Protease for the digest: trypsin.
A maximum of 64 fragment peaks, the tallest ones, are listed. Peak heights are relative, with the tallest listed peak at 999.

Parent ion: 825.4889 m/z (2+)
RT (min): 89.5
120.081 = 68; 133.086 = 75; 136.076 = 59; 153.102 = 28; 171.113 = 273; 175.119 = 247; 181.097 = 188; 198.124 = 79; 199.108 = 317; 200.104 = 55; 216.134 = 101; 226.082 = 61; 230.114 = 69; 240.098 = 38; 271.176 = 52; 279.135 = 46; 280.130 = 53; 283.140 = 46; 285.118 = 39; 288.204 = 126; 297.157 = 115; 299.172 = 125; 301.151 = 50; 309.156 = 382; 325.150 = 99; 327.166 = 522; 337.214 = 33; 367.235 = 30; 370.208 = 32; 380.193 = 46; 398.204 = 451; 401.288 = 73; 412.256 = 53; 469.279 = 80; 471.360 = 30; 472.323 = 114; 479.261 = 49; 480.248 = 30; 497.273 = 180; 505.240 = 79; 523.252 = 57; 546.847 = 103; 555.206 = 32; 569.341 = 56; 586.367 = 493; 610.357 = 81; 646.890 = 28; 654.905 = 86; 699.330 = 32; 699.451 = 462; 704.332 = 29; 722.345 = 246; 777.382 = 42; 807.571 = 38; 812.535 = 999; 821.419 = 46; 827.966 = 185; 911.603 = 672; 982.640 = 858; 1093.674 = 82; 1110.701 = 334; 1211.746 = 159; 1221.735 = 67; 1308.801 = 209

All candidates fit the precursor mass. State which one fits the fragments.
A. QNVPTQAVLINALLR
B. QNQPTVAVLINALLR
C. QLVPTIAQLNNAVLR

A, sequence QNVPTQAVLINALLR.

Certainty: 0.99
Peak assignments: [(812.535, "y7+"), (982.640, "y9+"), (911.603, "y8+"), (327.166, "int. PTQ"), (586.367, "y5+"), (699.451, "y6+"), (398.204, "int. PTQA"), (309.156, "int. PTQ-H2O"), (1110.701, "y10+"), (199.108, "int. PT"), (171.113, "int. AV"), (175.119, "y1+"), (722.345, "b7-NH3+"), (1308.801, "y12+"), (181.097, "int. PT-H2O"), (497.273, "int. PTQAV"), (1211.746, "y11+"), (288.204, "y2+"), (299.172, "int. QAV"), (472.323, "y4+"), (325.150, "b3-NH3+"), (654.905, "y12++"), (1093.674, "y10-NH3+"), (610.357, "int. PTQAVL"), (401.288, "y3+"), (230.114, "int. TQ"), (226.082, "b2-NH3+"), (523.252, "b5-NH3+"), (569.341, "y5-NH3+"), (200.104, "int. QA"), (412.256, "int. QAVL"), (271.176, "y2-NH3+"), (301.151, "int. TQA"), (821.419, "b8-NH3+"), (283.140, "int. TQA-H2O")]